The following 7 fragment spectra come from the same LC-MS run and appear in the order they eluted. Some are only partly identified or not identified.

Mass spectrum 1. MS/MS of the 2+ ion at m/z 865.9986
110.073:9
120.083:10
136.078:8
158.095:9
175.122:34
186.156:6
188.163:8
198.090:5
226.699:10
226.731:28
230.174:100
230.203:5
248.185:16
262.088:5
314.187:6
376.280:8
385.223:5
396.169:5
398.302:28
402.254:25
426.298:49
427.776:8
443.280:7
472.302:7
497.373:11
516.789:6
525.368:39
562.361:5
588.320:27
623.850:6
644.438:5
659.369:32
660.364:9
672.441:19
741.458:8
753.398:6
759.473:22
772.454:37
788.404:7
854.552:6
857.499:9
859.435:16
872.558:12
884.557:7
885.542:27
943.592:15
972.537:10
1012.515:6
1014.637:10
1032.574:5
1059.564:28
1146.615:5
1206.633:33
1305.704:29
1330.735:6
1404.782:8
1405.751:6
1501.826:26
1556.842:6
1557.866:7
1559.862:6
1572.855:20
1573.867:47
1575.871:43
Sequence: [TMT6plex]-PVVFSLAAEGEAGVR
Confidence: 99%
Alternatives: none in contention
Calculated monoisotopic mass: 1729.9566 Da
What each peak is:
110.073:9 unassigned
120.083:10 imm F
136.078:8 unassigned
158.095:9 y1-NH3
175.122:34 y1
186.156:6 unassigned
188.163:8 unassigned
198.090:5 unassigned
226.699:10 unassigned
226.731:28 unassigned
230.174:100 tag ion
230.203:5 unassigned
248.185:16 unassigned
262.088:5 unassigned
314.187:6 y3-NH3
376.280:8 unassigned
385.223:5 y4-NH3
396.169:5 unassigned
398.302:28 a2
402.254:25 y4
426.298:49 b2
427.776:8 unassigned
443.280:7 unassigned
472.302:7 unassigned
497.373:11 a3
516.789:6 unassigned
525.368:39 b3
562.361:5 unassigned
588.320:27 y6
623.850:6 unassigned
644.438:5 a4
659.369:32 unassigned
660.364:9 unassigned
672.441:19 b4
741.458:8 b5-H2O
753.398:6 unassigned
759.473:22 b5
772.454:37 unassigned
788.404:7 y8
854.552:6 b6-H2O
857.499:9 precursor-NH3²⁺
859.435:16 y9
872.558:12 b6
884.557:7 unassigned
885.542:27 unassigned
943.592:15 b7
972.537:10 y10
1012.515:6 unassigned
1014.637:10 b8
1032.574:5 unassigned
1059.564:28 y11
1146.615:5 unassigned
1206.633:33 y12
1305.704:29 y13
1330.735:6 unassigned
1404.782:8 y14
1405.751:6 unassigned
1501.826:26 unassigned
1556.842:6 unassigned
1557.866:7 unassigned
1559.862:6 unassigned
1572.855:20 unassigned
1573.867:47 unassigned
1575.871:43 unassigned

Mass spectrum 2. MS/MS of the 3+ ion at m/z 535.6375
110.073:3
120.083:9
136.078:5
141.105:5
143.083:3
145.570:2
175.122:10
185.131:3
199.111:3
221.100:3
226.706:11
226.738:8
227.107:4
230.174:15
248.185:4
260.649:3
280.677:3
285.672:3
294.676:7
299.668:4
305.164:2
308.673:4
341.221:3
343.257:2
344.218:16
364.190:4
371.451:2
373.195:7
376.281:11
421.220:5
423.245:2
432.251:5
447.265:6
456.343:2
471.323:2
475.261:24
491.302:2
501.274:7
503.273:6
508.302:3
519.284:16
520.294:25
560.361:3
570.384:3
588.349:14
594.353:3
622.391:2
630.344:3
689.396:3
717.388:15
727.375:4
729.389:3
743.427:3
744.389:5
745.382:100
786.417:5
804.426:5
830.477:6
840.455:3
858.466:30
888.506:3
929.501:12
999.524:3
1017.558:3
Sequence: [TMT6plex]-NMIESLS[Dehydrated]VPTFR
Confidence: 75%
Alternatives: [TMT6plex]-NMIES[Dehydrated]LSVPTFR, probability 10%; something unlisted, probability 15%
What each peak is, assuming the first:
110.073:3 unassigned
120.083:9 imm F
136.078:5 unassigned
141.105:5 unassigned
143.083:3 unassigned
145.570:2 unassigned
175.122:10 y1
185.131:3 unassigned
199.111:3 unassigned
221.100:3 unassigned
226.706:11 unassigned
226.738:8 unassigned
227.107:4 unassigned
230.174:15 tag ion
248.185:4 unassigned
260.649:3 y4²⁺
280.677:3 unassigned
285.672:3 unassigned
294.676:7 unassigned
299.668:4 unassigned
305.164:2 y2-NH3
308.673:4 unassigned
341.221:3 unassigned
343.257:2 unassigned
344.218:16 b1
364.190:4 unassigned
371.451:2 unassigned
373.195:7 unassigned
376.281:11 unassigned
421.220:5 unassigned
423.245:2 y3
432.251:5 unassigned
447.265:6 a2
456.343:2 unassigned
471.323:2 unassigned
475.261:24 b2
491.302:2 unassigned
501.274:7 unassigned
503.273:6 y4-NH3
508.302:3 unassigned
519.284:16 unassigned
520.294:25 y4
560.361:3 a3
570.384:3 unassigned
588.349:14 b3
594.353:3 unassigned
622.391:2 unassigned
630.344:3 unassigned
689.396:3 a4
717.388:15 b4
727.375:4 unassigned
729.389:3 unassigned
743.427:3 unassigned
744.389:5 unassigned
745.382:100 unassigned
786.417:5 b5-H2O
804.426:5 b5
830.477:6 unassigned
840.455:3 unassigned
858.466:30 unassigned
888.506:3 y8
929.501:12 unassigned
999.524:3 unassigned
1017.558:3 y9

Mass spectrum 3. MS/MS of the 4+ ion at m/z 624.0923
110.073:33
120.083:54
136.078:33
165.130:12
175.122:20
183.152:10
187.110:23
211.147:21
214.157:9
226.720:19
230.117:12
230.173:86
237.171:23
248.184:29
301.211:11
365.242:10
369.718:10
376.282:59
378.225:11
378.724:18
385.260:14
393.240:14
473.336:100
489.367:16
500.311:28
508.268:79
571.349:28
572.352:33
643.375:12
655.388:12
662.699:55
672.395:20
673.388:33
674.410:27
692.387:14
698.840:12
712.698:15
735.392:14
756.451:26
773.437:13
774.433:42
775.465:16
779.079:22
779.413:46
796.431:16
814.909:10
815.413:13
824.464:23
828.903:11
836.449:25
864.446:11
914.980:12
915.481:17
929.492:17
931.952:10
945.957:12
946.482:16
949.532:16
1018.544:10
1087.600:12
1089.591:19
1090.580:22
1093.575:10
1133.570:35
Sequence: [TMT6plex]-YDINEEELRPYFSLPK[TMT6plex] with a sodium ion in place of a proton (+21.982 Da); the site is not settled
Confidence: 40%
Alternatives: something unlisted, probability 60%
What each peak is:
110.073:33 unassigned
120.083:54 imm F
136.078:33 imm Y
165.130:12 unassigned
175.122:20 unassigned
183.152:10 unassigned
187.110:23 unassigned
211.147:21 unassigned
214.157:9 unassigned
226.720:19 unassigned
230.117:12 unassigned
230.173:86 tag ion
237.171:23 y2²⁺
248.184:29 unassigned
301.211:11 unassigned
365.242:10 a1
369.718:10 unassigned
376.282:59 y1
378.225:11 unassigned
378.724:18 unassigned
385.260:14 unassigned
393.240:14 b1
473.336:100 y2
489.367:16 unassigned
500.311:28 unassigned
508.268:79 b2
571.349:28 unassigned
572.352:33 unassigned
643.375:12 unassigned
655.388:12 unassigned
662.699:55 y14³⁺
672.395:20 unassigned
673.388:33 unassigned
674.410:27 unassigned
692.387:14 unassigned
698.840:12 b9-NH3²⁺
712.698:15 unassigned
735.392:14 b4
756.451:26 unassigned
773.437:13 unassigned
774.433:42 unassigned
775.465:16 unassigned
779.079:22 unassigned
779.413:46 unassigned
796.431:16 unassigned
814.909:10 unassigned
815.413:13 unassigned
824.464:23 unassigned
828.903:11 b11-NH3²⁺
836.449:25 a5
864.446:11 b5
914.980:12 unassigned
915.481:17 unassigned
929.492:17 unassigned
931.952:10 unassigned
945.957:12 b13-NH3²⁺
946.482:16 unassigned
949.532:16 unassigned
1018.544:10 unassigned
1087.600:12 unassigned
1089.591:19 unassigned
1090.580:22 unassigned
1093.575:10 unassigned
1133.570:35 unassigned

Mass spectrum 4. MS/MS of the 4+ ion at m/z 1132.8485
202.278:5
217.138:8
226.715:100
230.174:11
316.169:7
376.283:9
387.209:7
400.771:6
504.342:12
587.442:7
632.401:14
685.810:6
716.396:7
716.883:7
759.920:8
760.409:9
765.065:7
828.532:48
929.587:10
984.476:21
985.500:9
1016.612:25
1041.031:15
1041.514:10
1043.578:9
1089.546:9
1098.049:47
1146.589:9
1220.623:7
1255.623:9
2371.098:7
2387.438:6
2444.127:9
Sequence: [TMT6plex]-K[TMT6plex]PDEDGSPFSSC[Carbamidomethyl]SDLNPFAATTSLQAETVSTPVQQK[TMT6plex] as its M+1 isotope
Confidence: 85%
Alternatives: something unlisted, probability 15%
Calculated monoisotopic mass: 4526.2731 Da
What each peak is:
202.278:5 unassigned
217.138:8 unassigned
226.715:100 unassigned
230.174:11 tag ion
316.169:7 internal PFA
376.283:9 y1
387.209:7 internal PFAA
400.771:6 unassigned
504.342:12 y2
587.442:7 b1
632.401:14 y3
685.810:6 unassigned
716.396:7 b9²⁺
716.883:7 unassigned
759.920:8 b10²⁺
760.409:9 b10²⁺+i
765.065:7 unassigned
828.532:48 y5
929.587:10 y6
984.476:21 b14²⁺
985.500:9 unassigned
1016.612:25 y7
1041.031:15 b15²⁺
1041.514:10 unassigned
1043.578:9 b5
1089.546:9 b16-NH3²⁺
1098.049:47 b16²⁺
1146.589:9 b17²⁺
1220.623:7 unassigned
1255.623:9 b19²⁺
2371.098:7 unassigned
2387.438:6 unassigned
2444.127:9 unassigned

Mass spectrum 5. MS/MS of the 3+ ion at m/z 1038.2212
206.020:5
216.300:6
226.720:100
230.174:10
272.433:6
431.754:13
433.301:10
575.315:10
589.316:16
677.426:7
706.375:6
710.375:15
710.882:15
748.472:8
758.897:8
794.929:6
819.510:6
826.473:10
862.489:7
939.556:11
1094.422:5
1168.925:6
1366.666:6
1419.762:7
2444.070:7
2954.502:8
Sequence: [TMT6plex]-K[TMT6plex]C[Carbamidomethyl]DWEIEPAELDFSNAAMIGK[TMT6plex] as its M+1 isotope
Confidence: 50%
Alternatives: [TMT6plex]-K[TMT6plex]C[Carbamidomethyl]DWEIEPAELDFSN[Deamidated]AAMIGK[TMT6plex], probability 40%
What each peak is, assuming the first:
206.020:5 unassigned
216.300:6 unassigned
226.720:100 unassigned
230.174:10 tag ion
272.433:6 unassigned
431.754:13 b3²⁺
433.301:10 y2
575.315:10 y9-H2O²⁺
589.316:16 b5²⁺
677.426:7 y4
706.375:6 unassigned
710.375:15 b7²⁺
710.882:15 b7²⁺+i
748.472:8 y5
758.897:8 b8²⁺
794.929:6 unassigned
819.510:6 y6
826.473:10 unassigned
862.489:7 b3
939.556:11 unassigned
1094.422:5 unassigned
1168.925:6 unassigned
1366.666:6 unassigned
1419.762:7 b7
2444.070:7 unassigned
2954.502:8 unassigned

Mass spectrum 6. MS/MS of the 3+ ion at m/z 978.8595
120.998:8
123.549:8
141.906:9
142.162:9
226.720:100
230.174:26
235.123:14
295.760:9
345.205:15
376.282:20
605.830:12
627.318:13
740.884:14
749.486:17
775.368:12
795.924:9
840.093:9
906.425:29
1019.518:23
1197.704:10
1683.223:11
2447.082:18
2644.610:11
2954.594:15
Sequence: [TMT6plex]-DVSDEMIPHVQQFLDSNPYLK[TMT6plex] as its M+1 isotope
Confidence: 85%
Alternatives: something unlisted, probability 15%
Calculated monoisotopic mass: 2932.5046 Da
What each peak is:
120.998:8 unassigned
123.549:8 unassigned
141.906:9 unassigned
142.162:9 unassigned
226.720:100 unassigned
230.174:26 tag ion
235.123:14 unassigned
295.760:9 unassigned
345.205:15 b1
376.282:20 y1
605.830:12 unassigned
627.318:13 b9²⁺
740.884:14 b11²⁺
749.486:17 y4
775.368:12 b5
795.924:9 unassigned
840.093:9 unassigned
906.425:29 b6
1019.518:23 b7
1197.704:10 unassigned
1683.223:11 unassigned
2447.082:18 unassigned
2644.610:11 unassigned
2954.594:15 unassigned

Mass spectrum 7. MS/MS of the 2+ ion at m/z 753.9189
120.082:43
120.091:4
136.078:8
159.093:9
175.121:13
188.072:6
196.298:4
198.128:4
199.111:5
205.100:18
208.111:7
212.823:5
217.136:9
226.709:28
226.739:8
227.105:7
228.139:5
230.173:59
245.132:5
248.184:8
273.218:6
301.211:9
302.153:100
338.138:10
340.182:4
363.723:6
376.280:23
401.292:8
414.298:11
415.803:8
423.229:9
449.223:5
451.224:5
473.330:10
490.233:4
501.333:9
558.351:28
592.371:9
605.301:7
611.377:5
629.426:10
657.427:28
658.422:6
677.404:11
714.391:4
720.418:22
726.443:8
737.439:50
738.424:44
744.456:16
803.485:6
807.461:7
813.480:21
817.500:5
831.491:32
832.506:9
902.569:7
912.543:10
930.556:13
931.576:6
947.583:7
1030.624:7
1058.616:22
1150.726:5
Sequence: [TMT6plex]-ALSGVSSVQFPW
Confidence: 99%
Alternatives: none in contention
Calculated monoisotopic mass: 1505.8081 Da
What each peak is:
120.082:43 imm F
120.091:4 unassigned
136.078:8 unassigned
159.093:9 imm W
175.121:13 unassigned
188.072:6 unassigned
196.298:4 unassigned
198.128:4 unassigned
199.111:5 unassigned
205.100:18 y1
208.111:7 unassigned
212.823:5 unassigned
217.136:9 internal FP-CO
226.709:28 unassigned
226.739:8 unassigned
227.105:7 unassigned
228.139:5 internal VQ
230.173:59 tag ion
245.132:5 internal FP
248.184:8 unassigned
273.218:6 a1
301.211:9 b1
302.153:100 y2
338.138:10 unassigned
340.182:4 unassigned
363.723:6 unassigned
376.280:23 unassigned
401.292:8 unassigned
414.298:11 b2
415.803:8 unassigned
423.229:9 unassigned
449.223:5 y3
451.224:5 unassigned
473.330:10 a3
490.233:4 unassigned
501.333:9 b3
558.351:28 b4
592.371:9 unassigned
605.301:7 unassigned
611.377:5 unassigned
629.426:10 a5
657.427:28 b5
658.422:6 b5+i
677.404:11 unassigned
714.391:4 unassigned
720.418:22 unassigned
726.443:8 b6-H2O
737.439:50 unassigned
738.424:44 unassigned
744.456:16 b6
803.485:6 a7
807.461:7 unassigned
813.480:21 b7-H2O
817.500:5 unassigned
831.491:32 b7
832.506:9 b7+i
902.569:7 a8
912.543:10 b8-H2O
930.556:13 b8
931.576:6 unassigned
947.583:7 unassigned
1030.624:7 a9
1058.616:22 b9
1150.726:5 unassigned

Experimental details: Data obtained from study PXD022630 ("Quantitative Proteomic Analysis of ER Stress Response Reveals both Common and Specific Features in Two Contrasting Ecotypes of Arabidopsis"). Source organism: Arabidopsis thaliana. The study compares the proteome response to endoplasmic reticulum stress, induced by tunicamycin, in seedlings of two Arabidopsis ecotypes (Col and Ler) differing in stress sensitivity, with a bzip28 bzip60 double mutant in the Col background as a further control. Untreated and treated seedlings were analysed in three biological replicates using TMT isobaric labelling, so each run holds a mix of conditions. The sample: material: whole seedlings. The peptides result from digestion with trypsin. Data were collected with HCD fragmentation on Q Exactive.